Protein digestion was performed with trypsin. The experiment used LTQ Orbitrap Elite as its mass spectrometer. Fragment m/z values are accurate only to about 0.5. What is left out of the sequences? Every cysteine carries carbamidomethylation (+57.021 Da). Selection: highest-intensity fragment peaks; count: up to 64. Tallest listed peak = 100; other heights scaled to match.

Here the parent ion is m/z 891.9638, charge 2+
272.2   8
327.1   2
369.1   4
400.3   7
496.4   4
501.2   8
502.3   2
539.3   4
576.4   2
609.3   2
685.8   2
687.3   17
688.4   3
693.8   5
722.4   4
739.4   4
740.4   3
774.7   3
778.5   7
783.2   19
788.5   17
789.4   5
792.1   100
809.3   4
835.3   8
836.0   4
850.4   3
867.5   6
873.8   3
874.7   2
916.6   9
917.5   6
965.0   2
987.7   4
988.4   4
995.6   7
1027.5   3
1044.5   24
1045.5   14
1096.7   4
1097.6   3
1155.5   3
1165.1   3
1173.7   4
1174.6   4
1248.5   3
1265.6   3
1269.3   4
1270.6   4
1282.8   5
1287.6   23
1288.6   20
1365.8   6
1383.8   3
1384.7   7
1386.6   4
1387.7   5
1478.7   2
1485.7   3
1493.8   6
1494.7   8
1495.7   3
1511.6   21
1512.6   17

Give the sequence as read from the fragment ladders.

The 2+ precursor ion, m/z 891.9638, has neutral mass 1781.913 Da.

y series, reading in from the C-terminus, initial value water plus a proton (19.018):
y2 272.2: +253.2 = perhaps P + R (order unknown)
y3 400.3: +128.1 = K/Q
y4 501.2: +100.9 = T
y5 687.3: +186.1 = W
y6 788.5: +101.2 = T
y7 916.6: +128.1 = K/Q
y8 987.7: +71.1 = A
y9 1044.5: +56.8 = G
y10 1173.7: +129.2 = E
y11 1287.6: +113.9 = N
y12 1386.6: +99.0 = V
y13 1485.7: +99.1 = V
Taking the last y ion from MH+ leaves 297.2 = perhaps C(+57.02) + H (order unknown)

b series (read from the N-terminus; start 1.007, a proton):
b(n) 496.4: +495.4 = a gap, left open
b(n) 739.4: +243.0 = perhaps D + K/Q, or E + N, or G + W, or R + S (order unknown)
b(n) 867.5: +128.1 = perhaps K/Q, or A + G (order unknown)
b(n) 995.6: +128.1 = K/Q
b(n) 1096.7: +101.1 = T
b(n) 1282.8: +186.1 = W
b(n) 1383.8: +101.0 = T
b(n) 1511.6: +127.8 = K/Q
Interval from the last b ion to the full peptide (MH+ less H2O): 253.3 = perhaps P + R (order unknown)

That gives <297.2>VVNEGA(K/Q)TWT(K/Q)<253.2>; these steps do not settle the rest.

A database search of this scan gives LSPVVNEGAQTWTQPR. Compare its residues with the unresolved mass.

- LSP: calculated 297.169, observed 297.2
- PR: calculated 253.154, observed 253.2
The peptide's calculated mass is 1781.906 Da.

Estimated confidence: very high, 99%
What each peak is: 272.2 -> y2, 369.1 -> a4, 400.3 -> y3, 496.4 -> b5, 501.2 -> y4, 502.3 -> y4+i, 687.3 -> y5, 688.4 -> y5+i, 722.4 -> b7-17, 739.4 -> b7, 778.5 -> b8-18, 783.2 -> y14-18^2, 788.5 -> y6, 789.4 -> y6+i, 792.1 -> y14^2, 835.3 -> y15^2, 850.4 -> b9-17, 867.5 -> b9, 916.6 -> y7, 917.5 -> y7+i, 987.7 -> y8, 995.6 -> b10, 1027.5 -> y9-17, 1044.5 -> y9, 1045.5 -> y9+i, 1096.7 -> b11, 1097.6 -> b11+i, 1155.5 -> y10-18, 1173.7 -> y10, 1265.6 -> b12-17, 1270.6 -> y11-17, 1282.8 -> b12, 1287.6 -> y11, 1288.6 -> y11+i, 1365.8 -> b13-18, 1383.8 -> b13, 1386.6 -> y12, 1485.7 -> y13, 1493.8 -> b14-18, 1494.7 -> b14-17, 1495.7 -> b14-17+i, 1511.6 -> b14, 1512.6 -> b14+i